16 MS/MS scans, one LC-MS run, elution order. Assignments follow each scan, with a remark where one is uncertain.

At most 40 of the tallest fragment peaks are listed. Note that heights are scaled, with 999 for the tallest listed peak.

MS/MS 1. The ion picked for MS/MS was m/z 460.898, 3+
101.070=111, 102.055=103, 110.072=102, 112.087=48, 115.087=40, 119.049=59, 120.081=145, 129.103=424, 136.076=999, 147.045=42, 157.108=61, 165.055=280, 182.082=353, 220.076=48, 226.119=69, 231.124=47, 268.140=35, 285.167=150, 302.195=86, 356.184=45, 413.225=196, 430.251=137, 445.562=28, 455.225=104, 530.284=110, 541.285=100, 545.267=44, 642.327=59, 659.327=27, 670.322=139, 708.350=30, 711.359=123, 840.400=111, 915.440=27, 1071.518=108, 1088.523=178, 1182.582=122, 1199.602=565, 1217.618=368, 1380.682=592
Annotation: 182.082 [y_1], 711.359 [y_5], 356.184 [y_5++], 840.400 [y_6], 285.167 [b_2], 413.225 [b_3], 541.285 [b_4], 670.322 [b_5], 1071.518 [b_8], 1199.602 [b_9], 268.140 [b_2-NH3], 1182.582 [b_9-NH3], 642.327 [a_5], 455.225 [precursor-NH3+++], 1380.682 [precursor], 530.284 [internal MRNK], 101.070 [immonium Q], 102.055 [immonium E], 112.087 [immonium R-NH3], 136.076 [immonium Y]
Matches:
  RQQQEMRNKY (almost certain, 99%)

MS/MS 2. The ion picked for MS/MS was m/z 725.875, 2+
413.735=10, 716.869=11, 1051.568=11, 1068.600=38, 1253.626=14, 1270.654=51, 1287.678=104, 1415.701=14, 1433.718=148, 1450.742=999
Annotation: 413.735 [b_6++], 1068.600 [b_8], 1051.568 [b_8-NH3], 716.869 [precursor-H2O++], 1450.742 [precursor]
Matches:
  RQRQKELESNY (about even, 60%)

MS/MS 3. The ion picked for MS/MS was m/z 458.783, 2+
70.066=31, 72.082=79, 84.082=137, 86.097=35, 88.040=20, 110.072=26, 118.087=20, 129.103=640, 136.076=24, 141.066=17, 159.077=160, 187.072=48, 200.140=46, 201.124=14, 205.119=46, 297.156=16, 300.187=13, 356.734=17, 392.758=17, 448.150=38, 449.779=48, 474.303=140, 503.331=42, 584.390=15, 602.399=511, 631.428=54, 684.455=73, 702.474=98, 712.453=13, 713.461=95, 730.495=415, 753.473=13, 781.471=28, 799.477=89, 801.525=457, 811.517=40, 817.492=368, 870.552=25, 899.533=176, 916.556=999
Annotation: 118.087 [y_1], 205.119 [y_2], 474.303 [y_4], 602.399 [y_5], 730.495 [y_6], 801.525 [y_7], 187.072 [b_2], 300.187 [b_5++], 712.453 [b_6], 356.734 [b_6++], 799.477 [b_7], 584.390 [y_5-H2O], 713.461 [y_6-NH3], 392.758 [y_7-NH3++], 297.156 [b_3-H2O], 781.471 [b_7-H2O], 88.040 [a_1], 159.077 [a_2], 684.455 [a_6], 449.779 [precursor-H2O++], 916.556 [precursor], 200.140 [internal AK], 201.124 [internal LS], 72.082 [immonium V], 84.082 [immonium K-NH3], 86.097 [immonium L/I]
Matches:
  DAKKRLSV (almost certain, 99%)

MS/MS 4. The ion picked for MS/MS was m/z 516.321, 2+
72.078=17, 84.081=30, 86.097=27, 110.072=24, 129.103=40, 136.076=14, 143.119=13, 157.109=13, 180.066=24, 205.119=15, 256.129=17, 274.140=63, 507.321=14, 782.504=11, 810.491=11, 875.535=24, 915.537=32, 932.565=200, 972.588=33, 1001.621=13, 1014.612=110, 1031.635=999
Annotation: 205.119 [y_2], 875.535 [y_8], 810.491 [b_7-NH3], 507.321 [precursor-H2O++], 1031.635 [precursor], 72.078 [immonium V], 84.081 [immonium K-NH3], 86.097 [immonium L/I]
Matches:
  RSKLRSVSV (highly likely, 90%)

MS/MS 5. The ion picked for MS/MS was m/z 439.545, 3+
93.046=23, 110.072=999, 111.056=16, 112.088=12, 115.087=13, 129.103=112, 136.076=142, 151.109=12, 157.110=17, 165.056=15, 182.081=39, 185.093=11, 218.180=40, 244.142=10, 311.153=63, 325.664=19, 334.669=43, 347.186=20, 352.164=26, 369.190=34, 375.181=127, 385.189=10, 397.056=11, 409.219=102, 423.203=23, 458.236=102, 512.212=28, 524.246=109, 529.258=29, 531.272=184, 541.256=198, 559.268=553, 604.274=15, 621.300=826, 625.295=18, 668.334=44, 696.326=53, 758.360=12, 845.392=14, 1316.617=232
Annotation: 182.081 [y_1], 409.219 [y_3], 524.246 [y_4], 621.300 [y_5], 311.153 [y_5++], 758.360 [y_6], 845.392 [y_7], 423.203 [y_7++], 244.142 [b_2], 375.181 [b_3], 559.268 [b_5], 696.326 [b_6], 604.274 [y_5-NH3], 541.256 [b_5-H2O], 347.186 [a_3], 531.272 [a_5], 668.334 [a_6], 1316.617 [precursor], 185.093 [internal PS], 369.190 [internal PDR], 110.072 [immonium H], 112.088 [immonium R-NH3], 136.076 [immonium Y]
Matches:
  RSMPSHPDRAY (almost certain, 99%)

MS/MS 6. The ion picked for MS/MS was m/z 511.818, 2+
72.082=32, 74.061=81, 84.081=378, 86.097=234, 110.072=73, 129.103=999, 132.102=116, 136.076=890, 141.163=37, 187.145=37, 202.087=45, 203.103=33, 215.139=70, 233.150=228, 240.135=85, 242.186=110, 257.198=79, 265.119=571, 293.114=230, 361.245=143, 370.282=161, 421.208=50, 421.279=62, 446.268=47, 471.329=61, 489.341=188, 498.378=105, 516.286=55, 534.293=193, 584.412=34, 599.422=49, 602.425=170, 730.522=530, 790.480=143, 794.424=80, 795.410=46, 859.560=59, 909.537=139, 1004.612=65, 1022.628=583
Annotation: 132.102 [y_1], 233.150 [y_2], 361.245 [y_3], 489.341 [y_4], 602.425 [y_5], 730.522 [y_6], 859.560 [y_7], 293.114 [b_2], 421.208 [b_3], 534.293 [b_4], 790.480 [b_6], 446.268 [b_7++], 215.139 [y_2-H2O], 471.329 [y_4-H2O], 584.412 [y_5-H2O], 421.279 [y_7-H2O++], 516.286 [b_4-H2O], 265.119 [a_2], 1022.628 [precursor], 242.186 [internal KL], 257.198 [internal KK], 370.282 [internal KLK], 498.378 [internal KLKK], 74.061 [immonium T], 84.081 [immonium K-NH3], 86.097 [immonium L/I], 136.076 [immonium Y]
Matches:
  YEKLKKTL (almost certain, 99%)

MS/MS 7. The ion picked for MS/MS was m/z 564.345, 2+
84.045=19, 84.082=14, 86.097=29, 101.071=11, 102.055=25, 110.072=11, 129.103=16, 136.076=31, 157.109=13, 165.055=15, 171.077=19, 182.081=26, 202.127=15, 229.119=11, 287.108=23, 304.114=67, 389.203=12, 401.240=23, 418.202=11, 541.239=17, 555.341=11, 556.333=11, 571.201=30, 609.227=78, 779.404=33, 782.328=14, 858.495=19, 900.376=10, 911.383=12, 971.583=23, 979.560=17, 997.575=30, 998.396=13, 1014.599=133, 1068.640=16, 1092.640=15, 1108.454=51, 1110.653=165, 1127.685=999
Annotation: nothing assigned
Matches: none found

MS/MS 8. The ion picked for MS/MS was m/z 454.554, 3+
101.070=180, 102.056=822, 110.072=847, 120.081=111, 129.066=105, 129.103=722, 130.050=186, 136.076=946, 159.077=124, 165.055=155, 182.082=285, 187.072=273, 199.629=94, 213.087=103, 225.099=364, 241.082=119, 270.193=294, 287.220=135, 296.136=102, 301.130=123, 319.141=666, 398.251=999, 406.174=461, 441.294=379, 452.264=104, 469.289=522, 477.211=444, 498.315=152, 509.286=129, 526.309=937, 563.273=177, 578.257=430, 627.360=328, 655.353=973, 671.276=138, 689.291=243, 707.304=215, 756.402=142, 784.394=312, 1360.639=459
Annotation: 182.082 [y_1], 319.141 [y_2], 406.174 [y_3], 477.211 [y_4], 578.257 [y_5], 707.304 [y_6], 270.193 [b_2], 398.251 [b_3], 199.629 [b_3++], 469.289 [b_4], 526.309 [b_5], 655.353 [b_6], 784.394 [b_7], 301.130 [y_2-H2O], 689.291 [y_6-H2O], 452.264 [b_4-NH3], 509.286 [b_5-NH3], 441.294 [a_4], 498.315 [a_5], 627.360 [a_6], 756.402 [a_7], 129.066 [internal AG], 159.077 [internal AS], 187.072 [internal GE], 225.099 [internal SH], 296.136 [internal ASH], 101.070 [immonium Q], 102.056 [immonium E], 110.072 [immonium H], 136.076 [immonium Y]
Matches:
  RLQAGEETASHY (almost certain, 99%)

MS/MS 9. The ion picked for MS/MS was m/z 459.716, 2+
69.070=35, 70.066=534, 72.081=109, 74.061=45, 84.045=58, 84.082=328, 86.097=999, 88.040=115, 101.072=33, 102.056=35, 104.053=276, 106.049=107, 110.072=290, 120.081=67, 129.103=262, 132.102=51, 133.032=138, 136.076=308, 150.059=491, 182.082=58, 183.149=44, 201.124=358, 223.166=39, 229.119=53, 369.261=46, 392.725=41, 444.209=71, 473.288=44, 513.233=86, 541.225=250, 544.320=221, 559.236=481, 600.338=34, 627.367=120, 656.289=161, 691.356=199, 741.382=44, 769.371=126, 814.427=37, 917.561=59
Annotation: 150.059 [y_1], 444.209 [b_4], 559.236 [b_5], 656.289 [b_6], 769.371 [b_7], 541.225 [b_5-H2O], 741.382 [a_7], 70.066 [immonium P], 84.045 [immonium E-H2O], 84.082 [immonium K-NH3], 86.097 [immonium L/I], 88.040 [immonium D], 102.056 [immonium E], 104.053 [immonium M]
Matches:
  KADEDPIM (almost certain, 98%)

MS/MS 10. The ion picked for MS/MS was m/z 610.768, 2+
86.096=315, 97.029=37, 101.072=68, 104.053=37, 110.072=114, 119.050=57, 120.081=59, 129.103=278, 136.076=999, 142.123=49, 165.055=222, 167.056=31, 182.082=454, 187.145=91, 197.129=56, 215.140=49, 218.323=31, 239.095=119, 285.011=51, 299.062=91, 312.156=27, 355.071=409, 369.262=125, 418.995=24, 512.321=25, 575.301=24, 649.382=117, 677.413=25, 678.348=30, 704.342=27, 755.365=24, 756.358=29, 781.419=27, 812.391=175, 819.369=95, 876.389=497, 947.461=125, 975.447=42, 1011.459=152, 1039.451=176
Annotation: 182.082 [y_1], 575.301 [b_5], 704.342 [b_6], 819.369 [b_7], 876.389 [b_8], 1039.451 [b_9], 755.365 [b_7-CH4SO], 812.391 [b_8-CH4SO], 1011.459 [a_9], 86.096 [immonium L/I], 104.053 [immonium M], 136.076 [immonium Y]
Matches:
  RLM(ox)TGEDGYY (almost certain, 99%)

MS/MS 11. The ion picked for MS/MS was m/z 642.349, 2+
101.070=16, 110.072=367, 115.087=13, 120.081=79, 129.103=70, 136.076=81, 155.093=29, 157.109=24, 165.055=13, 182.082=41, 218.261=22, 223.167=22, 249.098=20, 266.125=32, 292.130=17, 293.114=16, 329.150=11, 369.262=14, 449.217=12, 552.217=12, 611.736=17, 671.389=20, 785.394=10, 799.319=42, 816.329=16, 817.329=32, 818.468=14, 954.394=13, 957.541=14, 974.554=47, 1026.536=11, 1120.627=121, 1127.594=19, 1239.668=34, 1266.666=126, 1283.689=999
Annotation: 182.082 [y_1], 785.394 [y_6], 1026.536 [y_8], 1127.594 [y_9], 671.389 [b_6], 818.468 [b_7], 974.554 [b_8], 292.130 [y_2-H2O], 293.114 [y_2-NH3], 449.217 [y_3-NH3], 957.541 [b_8-NH3], 1283.689 [precursor], 101.070 [immonium Q], 120.081 [immonium F], 136.076 [immonium Y]
Matches:
  RTIQTAFRQY (highly likely, 90%)

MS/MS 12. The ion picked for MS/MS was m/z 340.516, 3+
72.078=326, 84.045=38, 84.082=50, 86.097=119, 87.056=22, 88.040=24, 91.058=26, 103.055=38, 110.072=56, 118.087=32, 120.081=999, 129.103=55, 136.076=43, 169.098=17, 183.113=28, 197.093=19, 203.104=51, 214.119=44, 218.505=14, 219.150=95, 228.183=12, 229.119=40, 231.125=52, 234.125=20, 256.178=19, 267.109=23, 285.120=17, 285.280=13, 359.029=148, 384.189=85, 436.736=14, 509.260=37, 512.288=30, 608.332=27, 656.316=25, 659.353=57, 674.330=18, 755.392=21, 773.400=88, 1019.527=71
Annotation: 118.087 [y_1], 384.189 [y_3], 512.288 [y_4], 659.353 [y_5], 436.736 [y_7++], 229.119 [y_2-H2O], 219.150 [a_2], 1019.527 [precursor], 214.119 [internal VN], 267.109 [internal HE], 84.045 [immonium E-H2O], 84.082 [immonium K-NH3], 87.056 [immonium N], 110.072 [immonium H], 120.081 [immonium F]
Matches:
  FVNFKHEV (almost certain, 99%)

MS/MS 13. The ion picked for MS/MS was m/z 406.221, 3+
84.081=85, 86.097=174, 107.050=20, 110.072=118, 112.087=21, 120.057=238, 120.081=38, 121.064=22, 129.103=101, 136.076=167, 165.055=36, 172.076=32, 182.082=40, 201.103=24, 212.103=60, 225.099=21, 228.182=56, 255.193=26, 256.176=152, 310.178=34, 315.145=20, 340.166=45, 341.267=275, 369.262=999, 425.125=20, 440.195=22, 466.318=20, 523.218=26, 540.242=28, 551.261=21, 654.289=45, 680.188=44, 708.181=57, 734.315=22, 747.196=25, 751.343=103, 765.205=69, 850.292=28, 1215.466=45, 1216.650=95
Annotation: nothing assigned
Matches: unassigned

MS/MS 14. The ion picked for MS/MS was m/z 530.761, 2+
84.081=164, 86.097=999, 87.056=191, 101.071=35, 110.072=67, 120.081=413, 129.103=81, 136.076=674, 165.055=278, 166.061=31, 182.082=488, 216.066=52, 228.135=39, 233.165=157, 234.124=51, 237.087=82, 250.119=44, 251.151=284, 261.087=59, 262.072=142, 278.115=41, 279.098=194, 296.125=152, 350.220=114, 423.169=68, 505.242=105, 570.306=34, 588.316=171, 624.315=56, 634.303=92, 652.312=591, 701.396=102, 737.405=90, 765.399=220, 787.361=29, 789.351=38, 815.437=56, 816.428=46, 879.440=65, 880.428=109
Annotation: 182.082 [y_1], 296.125 [y_2], 505.242 [b_5], 652.312 [b_6], 765.399 [b_7], 879.440 [b_8], 278.115 [y_2-H2O], 279.098 [y_2-NH3], 588.316 [b_6-CH4SO], 634.303 [b_6-H2O], 701.396 [b_7-CH4SO], 815.437 [b_8-CH4SO], 624.315 [a_6], 737.405 [a_7], 228.135 [internal IN], 423.169 [internal M(ox)AGF], 84.081 [immonium K-NH3], 86.097 [immonium L/I], 87.056 [immonium N], 120.081 [immonium F], 136.076 [immonium Y]
Matches:
  KTM(ox)AGFINY (almost certain, 99%)

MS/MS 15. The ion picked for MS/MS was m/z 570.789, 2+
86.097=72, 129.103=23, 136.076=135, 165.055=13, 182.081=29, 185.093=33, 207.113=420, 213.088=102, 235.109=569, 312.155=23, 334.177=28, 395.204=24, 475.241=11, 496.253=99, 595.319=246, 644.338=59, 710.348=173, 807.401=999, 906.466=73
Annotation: 182.081 [y_1], 395.204 [y_3], 496.253 [y_4], 595.319 [y_5], 710.348 [y_6], 807.401 [y_7], 906.466 [y_8], 235.109 [b_2], 334.177 [b_3], 207.113 [a_2], 185.093 [internal PD-CO], 213.088 [internal PD], 312.155 [internal VPD], 136.076 [immonium Y]
Matches:
  AYVPDVTGRY (almost certain, 99%)

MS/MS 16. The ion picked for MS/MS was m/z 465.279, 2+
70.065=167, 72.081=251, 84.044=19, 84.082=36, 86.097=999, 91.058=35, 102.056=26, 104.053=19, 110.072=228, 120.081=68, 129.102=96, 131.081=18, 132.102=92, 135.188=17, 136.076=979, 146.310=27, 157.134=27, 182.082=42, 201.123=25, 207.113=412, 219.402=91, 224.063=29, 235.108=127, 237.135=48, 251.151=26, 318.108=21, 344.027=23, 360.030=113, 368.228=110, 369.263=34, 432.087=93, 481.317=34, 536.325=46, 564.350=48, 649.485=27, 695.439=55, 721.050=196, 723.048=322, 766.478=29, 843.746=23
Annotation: 132.102 [y_1], 368.228 [y_3], 481.317 [y_4], 695.439 [y_6], 766.478 [y_7], 235.108 [b_2], 207.113 [a_2], 237.135 [internal HV], 251.151 [internal LH], 72.081 [immonium V], 86.097 [immonium L/I], 110.072 [immonium H], 136.076 [immonium Y]
Matches:
  YATLLHVL (almost certain, 98%)

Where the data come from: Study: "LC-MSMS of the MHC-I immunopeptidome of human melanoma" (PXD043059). Sampled organism(s): Homo sapiens. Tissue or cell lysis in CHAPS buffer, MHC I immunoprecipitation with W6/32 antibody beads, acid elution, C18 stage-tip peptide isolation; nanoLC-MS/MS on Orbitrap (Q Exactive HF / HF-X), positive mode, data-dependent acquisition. Sample details: extract: MHC class I immunoprecipitated peptides. No protease was added before measurement.